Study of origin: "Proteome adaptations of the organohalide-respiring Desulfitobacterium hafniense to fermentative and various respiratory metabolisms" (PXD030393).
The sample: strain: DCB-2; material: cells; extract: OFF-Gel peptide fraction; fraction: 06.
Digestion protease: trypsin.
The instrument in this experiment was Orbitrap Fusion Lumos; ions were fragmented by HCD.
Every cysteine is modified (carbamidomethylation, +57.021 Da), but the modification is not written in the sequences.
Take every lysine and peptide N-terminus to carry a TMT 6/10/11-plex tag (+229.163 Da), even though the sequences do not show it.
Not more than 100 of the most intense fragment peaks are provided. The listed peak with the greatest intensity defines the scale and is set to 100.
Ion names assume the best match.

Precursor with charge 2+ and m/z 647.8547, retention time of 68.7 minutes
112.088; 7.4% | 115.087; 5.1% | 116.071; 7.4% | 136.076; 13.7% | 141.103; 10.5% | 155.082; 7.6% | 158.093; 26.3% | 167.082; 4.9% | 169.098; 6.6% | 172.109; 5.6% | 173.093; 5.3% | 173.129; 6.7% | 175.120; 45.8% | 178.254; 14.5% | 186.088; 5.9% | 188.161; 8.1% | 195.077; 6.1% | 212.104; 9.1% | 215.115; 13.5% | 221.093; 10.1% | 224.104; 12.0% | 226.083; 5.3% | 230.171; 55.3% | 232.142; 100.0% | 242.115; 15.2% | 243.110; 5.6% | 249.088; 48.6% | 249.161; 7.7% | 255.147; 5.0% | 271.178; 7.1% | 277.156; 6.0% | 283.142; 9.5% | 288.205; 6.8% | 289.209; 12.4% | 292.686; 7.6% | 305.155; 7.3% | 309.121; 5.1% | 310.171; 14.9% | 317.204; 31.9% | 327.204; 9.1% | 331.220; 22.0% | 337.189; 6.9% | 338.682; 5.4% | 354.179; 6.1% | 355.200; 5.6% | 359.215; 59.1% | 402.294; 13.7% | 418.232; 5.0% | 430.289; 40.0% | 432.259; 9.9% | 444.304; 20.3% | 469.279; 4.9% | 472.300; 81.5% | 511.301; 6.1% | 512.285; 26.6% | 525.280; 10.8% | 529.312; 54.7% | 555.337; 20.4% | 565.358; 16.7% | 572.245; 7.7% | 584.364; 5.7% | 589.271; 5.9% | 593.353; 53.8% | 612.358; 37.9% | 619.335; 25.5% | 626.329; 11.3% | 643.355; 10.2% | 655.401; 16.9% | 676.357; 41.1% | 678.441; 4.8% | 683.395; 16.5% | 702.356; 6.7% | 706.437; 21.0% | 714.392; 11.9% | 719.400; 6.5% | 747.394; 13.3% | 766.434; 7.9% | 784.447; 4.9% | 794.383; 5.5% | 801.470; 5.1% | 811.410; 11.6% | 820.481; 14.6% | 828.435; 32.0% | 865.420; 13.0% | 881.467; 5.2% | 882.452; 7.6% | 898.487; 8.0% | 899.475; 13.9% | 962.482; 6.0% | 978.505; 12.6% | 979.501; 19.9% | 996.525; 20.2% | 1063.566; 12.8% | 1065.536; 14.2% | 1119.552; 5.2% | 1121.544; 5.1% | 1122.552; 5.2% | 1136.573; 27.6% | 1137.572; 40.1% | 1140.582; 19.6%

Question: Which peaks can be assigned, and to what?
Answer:
m/z 175.120: y(1) +R
m/z 232.142: y(2) +G
m/z 589.271: y(5) +NQD
m/z 702.356: y(6) +L
m/z 865.420: y(7) +Y
m/z 978.505: y(8) +L
m/z 317.204: b(1) +S
m/z 430.289: b(2) +L
m/z 593.353: b(3) +Y
m/z 706.437: b(4) +L
m/z 820.481: b(5) +N
m/z 1063.566: b(7) +QD
m/z 158.093: y(1)-17
m/z 215.115: y(2)-17
m/z 572.245: y(5)-17
m/z 289.209: a(1)
m/z 402.294: a(2)
m/z 565.358: a(3)
m/z 678.441: a(4)
m/z 112.088: imm. R-17
m/z 136.076: imm. Y
m/z 230.171: whole tag

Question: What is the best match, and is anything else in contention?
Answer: SLYLNQDGR
Posterior probability: 0.99
Alternative assignments: none

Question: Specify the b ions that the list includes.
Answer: b1, b2, b3, b4, b5 and b7.

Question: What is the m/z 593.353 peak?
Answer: m/z 593.353 is identified as b(3), representing the first 3 residues (SLY), charge 1+.

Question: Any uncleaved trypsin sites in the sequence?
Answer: None.

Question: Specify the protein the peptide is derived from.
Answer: GerMN domain-containing protein (Dhaf_0896, B8FY72), residues 276 to 284.